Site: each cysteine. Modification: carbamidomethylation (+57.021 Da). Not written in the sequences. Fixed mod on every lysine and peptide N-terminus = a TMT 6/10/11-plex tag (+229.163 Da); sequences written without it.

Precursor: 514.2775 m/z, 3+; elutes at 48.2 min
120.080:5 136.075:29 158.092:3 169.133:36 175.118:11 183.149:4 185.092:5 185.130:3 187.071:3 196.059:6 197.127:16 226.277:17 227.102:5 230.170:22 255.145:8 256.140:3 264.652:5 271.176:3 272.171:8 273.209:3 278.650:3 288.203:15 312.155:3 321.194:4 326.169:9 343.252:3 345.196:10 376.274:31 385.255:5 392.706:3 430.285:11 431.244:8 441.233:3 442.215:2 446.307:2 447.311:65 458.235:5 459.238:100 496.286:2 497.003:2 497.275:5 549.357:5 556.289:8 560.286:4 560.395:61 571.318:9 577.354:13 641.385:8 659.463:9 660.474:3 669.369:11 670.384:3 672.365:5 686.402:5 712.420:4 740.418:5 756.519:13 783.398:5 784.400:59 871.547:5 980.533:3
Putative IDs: {"LSFYETGEIPR": "99%"}
Intensity explained: 22% | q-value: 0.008 | Protein's organism: Homo sapiens | Neutral mass: 1539.811 Da | Residues the ladder does not order: G7-E8
Marked peaks:
* 175.12 = y1
* 272.17 = y2
* 385.26 = y3
* 571.32 = y5
* 672.37 = y6
* 343.25 = b1
* 430.29 = b2
* 577.35 = b3
* 740.42 = b4
* 158.09 = y1-NH3
* 255.15 = y2-NH3
* 496.29 = y4-H2O
* 497.28 = y4-NH3
* 783.40 = y7-H2O
* 549.36 = a3
* 712.42 = a4
* 120.08 = Imm-F
* 136.08 = Imm-Y
* 230.17 = intact tag

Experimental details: Species of origin: Homo sapiens. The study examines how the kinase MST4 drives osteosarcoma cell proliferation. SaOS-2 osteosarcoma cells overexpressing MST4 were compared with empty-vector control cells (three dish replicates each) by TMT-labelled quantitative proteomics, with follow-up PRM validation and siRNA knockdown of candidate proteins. Proteins were proteolysed with trypsin. Fragmentation: HCD; instrument: Orbitrap Fusion.